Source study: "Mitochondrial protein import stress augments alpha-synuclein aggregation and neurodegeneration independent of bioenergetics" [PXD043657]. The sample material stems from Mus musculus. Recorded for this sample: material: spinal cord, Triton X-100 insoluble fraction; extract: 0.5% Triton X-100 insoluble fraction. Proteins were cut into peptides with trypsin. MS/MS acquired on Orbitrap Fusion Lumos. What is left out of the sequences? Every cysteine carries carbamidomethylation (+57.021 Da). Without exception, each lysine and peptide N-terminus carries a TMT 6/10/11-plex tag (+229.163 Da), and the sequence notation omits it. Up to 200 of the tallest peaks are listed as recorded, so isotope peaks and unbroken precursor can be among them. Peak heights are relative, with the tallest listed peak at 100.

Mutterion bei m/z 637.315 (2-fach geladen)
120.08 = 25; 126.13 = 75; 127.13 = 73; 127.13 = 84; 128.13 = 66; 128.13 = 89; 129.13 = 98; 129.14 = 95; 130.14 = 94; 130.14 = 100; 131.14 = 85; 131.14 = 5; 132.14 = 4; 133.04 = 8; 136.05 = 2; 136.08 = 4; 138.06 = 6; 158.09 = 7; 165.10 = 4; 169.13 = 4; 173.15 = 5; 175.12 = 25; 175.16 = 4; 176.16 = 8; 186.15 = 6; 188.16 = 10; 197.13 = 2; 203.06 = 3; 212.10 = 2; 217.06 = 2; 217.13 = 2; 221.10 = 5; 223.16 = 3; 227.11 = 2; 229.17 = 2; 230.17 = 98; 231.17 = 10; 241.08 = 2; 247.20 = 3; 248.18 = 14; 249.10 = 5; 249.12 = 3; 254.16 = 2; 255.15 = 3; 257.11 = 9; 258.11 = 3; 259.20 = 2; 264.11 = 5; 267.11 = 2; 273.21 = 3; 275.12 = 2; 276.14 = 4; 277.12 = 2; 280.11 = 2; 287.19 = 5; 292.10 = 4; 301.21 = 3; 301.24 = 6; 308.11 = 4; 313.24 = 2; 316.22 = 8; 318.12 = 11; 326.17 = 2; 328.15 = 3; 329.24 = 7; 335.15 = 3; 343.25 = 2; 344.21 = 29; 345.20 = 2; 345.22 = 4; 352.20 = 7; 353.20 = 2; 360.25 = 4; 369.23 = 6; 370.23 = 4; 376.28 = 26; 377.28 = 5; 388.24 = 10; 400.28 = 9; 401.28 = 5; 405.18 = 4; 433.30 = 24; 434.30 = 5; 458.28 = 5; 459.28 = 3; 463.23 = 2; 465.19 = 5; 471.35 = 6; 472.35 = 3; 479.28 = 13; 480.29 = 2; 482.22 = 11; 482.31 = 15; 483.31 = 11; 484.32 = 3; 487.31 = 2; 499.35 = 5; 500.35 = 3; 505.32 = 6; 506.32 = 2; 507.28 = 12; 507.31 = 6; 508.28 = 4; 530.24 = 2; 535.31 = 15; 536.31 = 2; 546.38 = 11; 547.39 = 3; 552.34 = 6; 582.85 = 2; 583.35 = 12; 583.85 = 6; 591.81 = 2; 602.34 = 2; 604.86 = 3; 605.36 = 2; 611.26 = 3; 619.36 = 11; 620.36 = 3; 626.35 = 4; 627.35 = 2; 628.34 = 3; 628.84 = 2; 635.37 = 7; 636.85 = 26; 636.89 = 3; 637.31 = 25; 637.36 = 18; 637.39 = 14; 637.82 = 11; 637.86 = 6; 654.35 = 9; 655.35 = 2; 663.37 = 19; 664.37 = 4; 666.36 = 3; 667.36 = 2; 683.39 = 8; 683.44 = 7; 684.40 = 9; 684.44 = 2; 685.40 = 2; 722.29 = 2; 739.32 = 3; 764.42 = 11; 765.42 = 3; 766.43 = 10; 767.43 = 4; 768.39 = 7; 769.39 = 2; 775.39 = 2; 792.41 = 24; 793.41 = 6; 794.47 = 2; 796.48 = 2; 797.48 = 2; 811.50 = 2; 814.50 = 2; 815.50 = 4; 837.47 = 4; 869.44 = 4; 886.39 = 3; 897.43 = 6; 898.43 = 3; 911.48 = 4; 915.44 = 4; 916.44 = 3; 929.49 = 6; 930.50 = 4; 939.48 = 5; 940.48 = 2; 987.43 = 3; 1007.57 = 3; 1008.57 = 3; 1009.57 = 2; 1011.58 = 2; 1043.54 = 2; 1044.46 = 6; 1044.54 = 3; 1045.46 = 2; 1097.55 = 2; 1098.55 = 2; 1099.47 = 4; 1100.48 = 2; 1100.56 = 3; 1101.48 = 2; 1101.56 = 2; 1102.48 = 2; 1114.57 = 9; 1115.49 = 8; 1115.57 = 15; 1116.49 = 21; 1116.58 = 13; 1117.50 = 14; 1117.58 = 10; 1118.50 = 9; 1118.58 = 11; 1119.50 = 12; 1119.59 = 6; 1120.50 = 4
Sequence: GTFQEFCR (0.99)
PTMs: only the fixed ones; Calculated mass: 1272.6124 Da; Organism: Mus musculus; Order not fixed by the main ion series: none
Annotation: imm. F = 120.08, reporter ion = 126.13, reporter ion = 127.13, reporter ion = 127.13, reporter ion = 128.13, reporter ion = 128.13, reporter ion = 129.13, reporter ion = 129.14, reporter ion = 130.14, reporter ion = 130.14, reporter ion = 131.14, reporter ion = 131.14, reporter ion 13C = 132.14, imm. C(cam) = 133.04, y1-NH3 = 158.09, y1 = 175.12, tag ion = 230.17, tag ion 13C = 231.17, a1 = 259.20, b1 = 287.19, y2-NH3 = 318.12, y2 = 335.15, a2 = 360.25, b2 = 388.24, int FQE = 405.18, y3-NH3 = 465.19, y3 = 482.22, a3 = 507.31, b3 = 535.31, b3 13C = 536.31, y4 = 611.26, a4 = 635.37, precursor²⁺ = 637.31, precursor²⁺ 13C = 637.82, b4 = 663.37, b4 13C = 664.37, y5-NH3 = 722.29, y5 = 739.32, a5 = 764.42, a5 13C = 765.42, b5-NH3 = 775.39, b5 = 792.41, b5 13C = 793.41, y6 = 886.39, a6 = 911.48, b6 = 939.48, b6 13C = 940.48, y7 = 987.43